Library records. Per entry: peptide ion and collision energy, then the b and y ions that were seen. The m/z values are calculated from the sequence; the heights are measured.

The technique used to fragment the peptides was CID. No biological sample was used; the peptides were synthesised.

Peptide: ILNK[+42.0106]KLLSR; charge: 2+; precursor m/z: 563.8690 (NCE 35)
175.119,50 = y1
227.175,90 = b2
244.663,20 = y4²⁺
262.151,190 = y2
341.218,40 = b3
375.235,350 = y3
393.763,60 = y6²⁺
433.297,40 = b7²⁺
450.785,1000 = y7²⁺
476.813,20 = b8²⁺
488.319,550 = y4
507.327,660 = y8²⁺
511.324,210 = b4
616.414,480 = y5
639.419,80 = b5
752.503,200 = b6
786.520,250 = y6
865.587,170 = b7
900.562,580 = y7
952.619,50 = b8
1013.647,20 = y8

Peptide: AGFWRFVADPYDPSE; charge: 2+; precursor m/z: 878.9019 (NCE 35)
332.145,250 = y3
447.172,100 = y4
618.315,70 = b5
707.288,810 = y6
713.333,30 = b12²⁺
741.338,30 = y12²⁺
761.859,30 = b13²⁺
765.383,30 = b6
805.375,90 = b14²⁺
814.873,10 = y13²⁺
822.315,290 = y7
864.452,190 = b7
893.352,100 = y8
935.489,390 = b8
992.421,20 = y9
1050.516,1000 = b9
1139.489,60 = y10
1147.568,20 = b10
1295.590,20 = y11
1310.632,170 = b11
1425.659,590 = b12

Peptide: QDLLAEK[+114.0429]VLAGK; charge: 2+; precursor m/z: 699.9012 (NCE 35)
204.134,190 = y2
244.093,90 = b2
275.171,520 = y3
357.177,300 = b3
365.235,10 = y6²⁺
388.255,410 = y4
429.756,30 = y7²⁺
456.743,40 = b7²⁺
465.274,60 = y8²⁺
470.261,180 = b4
487.324,310 = y5
506.277,60 = b8²⁺
521.816,180 = y9²⁺
541.298,110 = b5
578.358,320 = y10²⁺
598.338,20 = b10²⁺
626.848,90 = b11²⁺
670.341,170 = b6
729.462,480 = y6
858.504,770 = y7
912.479,100 = b7
929.541,1000 = y8
1011.547,140 = b8
1042.625,290 = y9
1124.631,280 = b9
1155.710,100 = y10
1195.668,290 = b10
1252.690,100 = b11
1270.737,30 = y11

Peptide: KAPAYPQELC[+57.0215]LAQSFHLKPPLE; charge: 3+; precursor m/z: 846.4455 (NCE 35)
261.145,36 = y2
297.192,36 = b3
358.197,109 = y3
368.229,18 = b4
417.248,55 = y7²⁺
443.227,36 = b8²⁺
455.250,891 = y4
499.769,18 = b9²⁺
531.293,164 = b5
534.298,55 = y9²⁺
583.345,255 = y5
598.327,146 = y10²⁺
628.345,36 = b6
633.846,18 = y11²⁺
636.326,36 = b11²⁺
671.845,109 = b12²⁺
690.388,36 = y12²⁺
696.429,182 = y6
735.874,127 = b13²⁺
756.404,73 = b7
770.403,91 = y13²⁺
826.945,837 = y14²⁺
833.488,291 = y7
885.446,73 = b8
891.466,91 = y15²⁺
921.454,200 = b16²⁺
955.496,55 = y16²⁺
977.996,491 = b17²⁺
980.556,127 = y8
998.531,36 = b9
1004.022,800 = y17²⁺
1042.043,1000 = b18²⁺
1067.588,182 = y9
1085.554,273 = y18²⁺
1090.570,127 = b19²⁺
1121.072,273 = y19²⁺
1139.096,127 = b20²⁺
1158.561,36 = b10
1169.599,800 = y20²⁺
1195.647,400 = y10
1205.117,437 = y21²⁺
1266.684,55 = y11
1271.645,55 = b11
1342.682,18 = b12
1379.768,18 = y12
1470.741,36 = b13
1704.841,18 = b15